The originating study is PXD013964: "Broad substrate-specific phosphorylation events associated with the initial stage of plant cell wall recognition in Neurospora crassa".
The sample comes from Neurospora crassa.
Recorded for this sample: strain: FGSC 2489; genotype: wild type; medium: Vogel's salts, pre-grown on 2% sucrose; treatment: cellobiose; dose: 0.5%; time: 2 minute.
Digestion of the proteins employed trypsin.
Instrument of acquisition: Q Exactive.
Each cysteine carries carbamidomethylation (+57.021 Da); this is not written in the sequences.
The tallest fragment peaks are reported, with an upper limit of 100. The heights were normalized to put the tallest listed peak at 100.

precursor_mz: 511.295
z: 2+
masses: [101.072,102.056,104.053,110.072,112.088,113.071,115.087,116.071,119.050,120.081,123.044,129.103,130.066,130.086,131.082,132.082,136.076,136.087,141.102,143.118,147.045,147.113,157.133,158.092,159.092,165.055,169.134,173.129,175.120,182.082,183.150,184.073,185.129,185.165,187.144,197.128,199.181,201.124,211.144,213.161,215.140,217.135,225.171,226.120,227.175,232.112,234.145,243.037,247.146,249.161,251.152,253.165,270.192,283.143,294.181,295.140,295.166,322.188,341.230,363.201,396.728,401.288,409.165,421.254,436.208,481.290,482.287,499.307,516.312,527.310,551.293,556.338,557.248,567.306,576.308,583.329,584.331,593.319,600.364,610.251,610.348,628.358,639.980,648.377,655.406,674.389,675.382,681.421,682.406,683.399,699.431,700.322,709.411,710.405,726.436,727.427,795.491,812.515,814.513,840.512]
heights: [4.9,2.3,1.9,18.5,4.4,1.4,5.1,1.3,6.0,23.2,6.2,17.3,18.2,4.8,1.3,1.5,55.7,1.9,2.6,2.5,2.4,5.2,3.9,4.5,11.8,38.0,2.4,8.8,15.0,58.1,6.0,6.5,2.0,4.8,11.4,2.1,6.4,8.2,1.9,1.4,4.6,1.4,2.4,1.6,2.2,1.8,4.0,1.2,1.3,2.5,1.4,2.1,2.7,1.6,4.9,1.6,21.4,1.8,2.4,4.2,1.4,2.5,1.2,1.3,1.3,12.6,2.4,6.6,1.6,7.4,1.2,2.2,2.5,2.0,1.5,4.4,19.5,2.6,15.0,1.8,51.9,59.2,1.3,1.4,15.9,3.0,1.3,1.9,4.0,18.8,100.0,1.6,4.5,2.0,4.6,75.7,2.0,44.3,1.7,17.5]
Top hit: RIAWTVLY
Confidence in the match: 0.99
Modified residues: none
Chemical formula: C50H76N12O11
Matched intensity: 56%
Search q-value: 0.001
Source protein: Large ribosomal subunit protein eL24 (rpl-24, Q7SDU2)
Position in protein: 48-55
Protein's organism: Neurospora crassa
Measured neutral mass: 1020.575 Da
Termini: one end was not made by the enzyme
Residues the ladder does not order: R1-I2
Peak labels:
* 182.08 = y1
* 295.17 = y2
* 270.19 = b2
* 341.23 = b3
* 527.31 = b4
* 628.36 = b5
* 727.43 = b6
* 840.51 = b7
* 253.17 = b2-NH3
* 610.35 = b5-H2O
* 709.41 = b6-H2O
* 710.41 = b6-NH3
* 600.36 = a5
* 699.43 = a6
* 812.52 = a7
* 112.09 = R-NH3 immonium
* 136.08 = Y immonium
* 159.09 = W immonium